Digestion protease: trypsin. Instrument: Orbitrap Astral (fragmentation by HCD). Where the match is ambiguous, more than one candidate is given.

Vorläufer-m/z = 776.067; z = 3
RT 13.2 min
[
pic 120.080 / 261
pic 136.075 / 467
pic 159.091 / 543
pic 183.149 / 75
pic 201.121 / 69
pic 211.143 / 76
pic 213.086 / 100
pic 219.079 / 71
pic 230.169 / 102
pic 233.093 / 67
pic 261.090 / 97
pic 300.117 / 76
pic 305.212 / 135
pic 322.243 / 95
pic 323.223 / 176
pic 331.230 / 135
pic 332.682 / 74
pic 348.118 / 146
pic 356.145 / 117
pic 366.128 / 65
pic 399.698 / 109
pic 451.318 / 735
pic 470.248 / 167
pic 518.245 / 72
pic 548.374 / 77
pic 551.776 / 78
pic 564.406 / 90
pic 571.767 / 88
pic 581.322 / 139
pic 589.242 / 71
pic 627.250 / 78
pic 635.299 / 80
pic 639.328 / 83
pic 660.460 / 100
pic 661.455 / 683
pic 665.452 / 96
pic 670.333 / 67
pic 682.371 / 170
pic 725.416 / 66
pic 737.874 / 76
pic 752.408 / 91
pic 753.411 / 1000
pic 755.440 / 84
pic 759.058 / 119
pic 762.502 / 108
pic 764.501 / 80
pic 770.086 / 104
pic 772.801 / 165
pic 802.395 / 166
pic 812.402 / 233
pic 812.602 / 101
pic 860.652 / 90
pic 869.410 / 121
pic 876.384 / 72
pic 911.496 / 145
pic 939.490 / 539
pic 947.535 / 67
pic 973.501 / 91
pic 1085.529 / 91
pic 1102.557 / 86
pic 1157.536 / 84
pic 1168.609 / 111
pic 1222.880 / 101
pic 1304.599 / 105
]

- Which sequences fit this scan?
  [+304.2071]-EFTAWYSDMETPLK[+304.2071]
Match probability: 99%
Runners-up: none in contention

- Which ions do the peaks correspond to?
  451.318 -> y1, 564.406 -> y2, 661.455 -> y3, 331.230 -> y3^2+, 762.502 -> y4, 581.322 -> b2, 682.371 -> b3, 753.411 -> b4, 939.490 -> b5, 1102.557 -> b6, 1304.599 -> b8, 725.416 -> a4, 911.496 -> a5, 183.149 -> int. PL-CO, 211.143 -> int. PL, 233.093 -> int. ME-CO, 261.090 -> int. ME, 348.118 -> int. YSD-H2O, 366.128 -> int. YSD, 120.080 -> F immonium, 136.075 -> Y immonium, 159.091 -> W immonium, 305.212 -> whole tag

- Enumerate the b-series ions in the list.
  b2, b3, b4, b5, b6 and b8.

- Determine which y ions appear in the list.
  y1, y2, y3 and y4.